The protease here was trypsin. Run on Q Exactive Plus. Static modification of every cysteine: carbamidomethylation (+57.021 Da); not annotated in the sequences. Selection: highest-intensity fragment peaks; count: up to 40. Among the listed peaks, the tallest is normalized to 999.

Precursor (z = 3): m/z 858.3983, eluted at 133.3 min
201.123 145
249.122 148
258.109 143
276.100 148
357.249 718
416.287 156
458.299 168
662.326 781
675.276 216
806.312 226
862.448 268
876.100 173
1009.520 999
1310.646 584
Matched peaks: 357.249 = y3 +PIK, 458.299 = y4 +T, 862.448 = y8, 1009.520 = y9 +F, 1310.646 = y12 +SDV, 675.276 = b6, 806.312 = b7 +M, 258.109 = internal QE, 276.100 = internal QM[+15.9949]
First choice: AQM[+15.9949]QEAMTQEVSDVFSDTTTPIK (fairly high)
Molecular formula: C107H173N27O42S2 | Precursor mass error: +2.2 ppm | Share of listed intensity explained: 71% | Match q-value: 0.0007 | Order taken from the database: A1-A6, T8-V11, S12-V14, S16-T19, P21-K23